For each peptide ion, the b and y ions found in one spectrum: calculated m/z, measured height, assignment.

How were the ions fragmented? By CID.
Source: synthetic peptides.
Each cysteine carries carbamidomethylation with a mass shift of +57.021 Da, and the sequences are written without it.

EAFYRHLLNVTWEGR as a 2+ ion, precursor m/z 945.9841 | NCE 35
348.155 33 b3
361.183 46 y3
431.214 27 y7(2+)
459.235 30 b7(2+)
511.219 29 b4
544.298 29 y9(2+)
547.262 49 y4
622.333 58 b10(2+)
648.310 175 y5
667.320 240 b5
690.878 53 y11(2+)
747.378 85 y6
765.896 65 b12(2+)
772.410 90 y12(2+)
804.379 80 b6
830.418 140 b13(2+)
845.944 140 y13(2+)
858.928 121 b14(2+)
861.421 265 y7
881.463 999 y14(2+)
917.463 316 b7
974.505 188 y8
1030.547 90 b8
1087.589 167 y9
1144.590 71 b9
1224.648 618 y10
1243.658 124 b10
1380.750 3 y11
1530.785 52 b12
1543.813 6 y12
1659.828 144 b13
1690.881 15 y13
1716.849 111 b14

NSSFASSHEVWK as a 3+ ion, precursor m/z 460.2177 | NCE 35
147.113 11 y1
167.100 5 y2(2+)
202.082 118 b2
281.155 2 y4(2+)
289.114 12 b3
333.192 14 y2
349.685 24 y5(2+)
393.201 32 y6(2+)
432.261 184 y3
436.717 133 y7(2+)
472.235 142 y8(2+)
474.196 4 b9(2+)
507.220 8 b5
523.731 6 b10(2+)
545.769 404 y9(2+)
561.303 61 y4
589.285 999 y10(2+)
594.252 10 b6
616.770 22 b11(2+)
632.801 268 y11(2+)
681.284 11 b7
698.362 9 y5
785.394 4 y6
818.343 2 b8
872.426 7 y7
943.463 5 y8
1046.454 1 b10
1090.532 1 y9

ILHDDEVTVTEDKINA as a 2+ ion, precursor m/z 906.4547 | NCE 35
317.182 11 y3
364.234 58 b3
445.235 58 y8(2+)
445.277 58 y4
462.227 1 b8(2+)
479.261 53 b4
545.293 2 y10(2+)
560.304 90 y5
562.285 3 b10(2+)
594.288 96 b5
626.806 5 b11(2+)
667.328 4 y12(2+)
684.320 28 b12(2+)
689.346 101 y6
723.331 138 b6
748.367 196 b13(2+)
790.394 485 y7
793.371 999 y14(2+)
804.909 744 b14(2+)
822.399 395 b7
849.913 92 y15(2+)
861.931 658 b15(2+)
889.463 114 y8
923.447 112 b8
990.510 309 y9
1022.515 443 b9
1089.579 104 y10
1123.563 128 b10
1218.621 100 y11
1252.606 88 b11
1333.648 101 y12
1367.633 143 b12
1448.675 134 y13
1495.728 58 b13
1585.734 25 y14
1608.812 38 b14
1698.818 1 y15

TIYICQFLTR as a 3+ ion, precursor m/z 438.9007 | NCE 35
175.119 19 y1
195.129 7 y3(2+)
215.139 348 b2
268.663 22 y4(2+)
276.167 160 y2
332.692 77 y5(2+)
378.202 61 b3
389.251 526 y3
412.708 103 y6(2+)
469.250 33 y7(2+)
491.286 124 b4
536.319 352 y4
550.781 999 y8(2+)
651.317 113 b5
664.378 56 y5
779.376 273 b6
824.408 24 y6
926.444 20 b7

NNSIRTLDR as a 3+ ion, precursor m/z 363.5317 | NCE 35
175.119 26 y1
202.119 14 y3(2+)
229.093 270 b2
252.642 41 y4(2+)
290.146 159 y2
293.159 43 b5(2+)
316.125 231 b3
330.693 198 y5(2+)
343.683 14 b6(2+)
387.235 403 y6(2+)
400.225 21 b7(2+)
403.230 52 y3
429.209 4 b4
430.751 999 y7(2+)
457.738 19 b8(2+)
487.773 261 y8(2+)
504.278 118 y4
585.310 2 b5
686.358 11 b6
914.469 1 b8

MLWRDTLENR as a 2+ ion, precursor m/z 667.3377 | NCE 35
245.132 34 b2
289.162 616 y2
374.185 74 y6(2+)
402.197 17 b6(2+)
418.204 37 y3
431.211 29 b3
452.236 155 y7(2+)
523.260 50 b8(2+)
531.289 69 y4
545.275 91 y8(2+)
580.282 43 b9(2+)
587.312 172 b4
601.817 142 y9(2+)
632.336 798 y5
702.339 628 b5
747.363 274 y6
803.387 92 b6
916.471 122 b7
1045.514 999 b8
1159.556 233 b9

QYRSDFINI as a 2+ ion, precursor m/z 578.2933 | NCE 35
246.145 458 y2
292.129 16 b2
359.229 76 y3
399.182 9 b6(2+)
448.230 49 b3
455.725 130 b7(2+)
506.297 53 y4
512.746 999 b8(2+)
514.264 35 y8(2+)
535.262 24 b4
621.324 5 y5
650.289 56 b5
708.356 24 y6
797.358 159 b6
864.457 39 y7
910.442 985 b7
1024.485 89 b8
1027.521 7 y8

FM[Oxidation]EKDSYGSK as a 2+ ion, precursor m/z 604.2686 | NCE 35
234.145 51 y2
291.166 102 y3
295.111 193 b2
334.141 1 b5(2+)
377.657 1 b6(2+)
392.695 13 y7(2+)
424.154 114 b3
454.230 84 y4
457.217 66 y8(2+)
459.189 5 b7(2+)
487.700 6 b8(2+)
530.734 489 y9(2+)
531.216 489 b9(2+)
541.262 614 y5
552.249 41 b4
656.289 418 y6
667.276 311 b5
754.308 37 b6
784.384 385 y7
913.426 999 y8
917.371 93 b7
974.392 56 b8
1060.462 15 y9
1061.424 121 b9

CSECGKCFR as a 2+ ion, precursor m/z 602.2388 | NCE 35
175.119 17 y1
248.070 16 b2
322.187 48 y2
361.633 7 b6(2+)
377.113 53 b3
414.186 91 y6(2+)
478.707 100 y7(2+)
482.218 188 y3
515.183 43 b8(2+)
522.224 100 y8(2+)
594.165 999 b5
610.313 25 y4
667.334 150 y5
722.260 34 b6
827.365 178 y6
882.290 19 b7
956.408 79 y7
1029.359 23 b8
1043.440 8 y8

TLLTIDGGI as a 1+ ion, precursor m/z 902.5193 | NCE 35
328.223 109 b3
361.172 182 y4
429.271 325 b4
474.256 389 y5
542.355 404 b5
575.304 999 y6
657.382 955 b6
688.388 938 y7
714.403 231 b7
771.425 669 b8
801.472 18 y8